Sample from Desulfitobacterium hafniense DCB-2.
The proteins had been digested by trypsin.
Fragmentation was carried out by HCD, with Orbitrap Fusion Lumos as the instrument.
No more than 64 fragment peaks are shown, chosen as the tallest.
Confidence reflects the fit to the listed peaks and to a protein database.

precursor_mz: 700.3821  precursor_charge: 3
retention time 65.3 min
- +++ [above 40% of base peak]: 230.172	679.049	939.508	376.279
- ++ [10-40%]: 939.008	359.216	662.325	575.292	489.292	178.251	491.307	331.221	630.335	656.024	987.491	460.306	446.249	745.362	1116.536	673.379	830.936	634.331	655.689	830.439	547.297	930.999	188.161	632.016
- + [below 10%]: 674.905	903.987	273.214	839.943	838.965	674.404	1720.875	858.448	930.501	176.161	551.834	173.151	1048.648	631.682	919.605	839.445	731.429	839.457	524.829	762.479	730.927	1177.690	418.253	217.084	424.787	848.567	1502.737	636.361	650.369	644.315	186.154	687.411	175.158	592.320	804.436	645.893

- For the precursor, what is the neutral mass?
  Result 2098.124 Da; calc: (m/z − 1.00728) × 3.

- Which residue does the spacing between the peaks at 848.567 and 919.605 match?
  The match is alanine (A): gap 71.038, residue mass 71.037.

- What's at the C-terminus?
  Lysine, K.

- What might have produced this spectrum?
  (tmt)-ESESM(ox)LEEAK(tmt)DK(tmt) [0.99]

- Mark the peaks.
  whole tag (230.172), p-CH4SO+++ (679.049), y1 (376.279), b1 (359.216), b4 (662.325), b3 (575.292), y2 (491.307), a1 (331.221), b7-CH4SO (987.491), y4++ (460.306), b2 (446.249), b5-CH4SO (745.362), b8-CH4SO (1116.536), int EAK(tmt)D (673.379), a4 (634.331), a3 (547.297), b6-CH4SO (858.448), y5 (1048.648), y4 (919.605), y5++ (524.829), y6 (1177.690), a2 (418.253), y3++ (424.787), y3 (848.567), b4-H2O (644.315), y7++ (645.893)

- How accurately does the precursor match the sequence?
  The mass error is +8.2 ppm, as the calculated m/z is 700.3764.

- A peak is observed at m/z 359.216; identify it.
  m/z 359.216 represents b1, namely the first residue (E), charge 1+.

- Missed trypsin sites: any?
  1, after K10.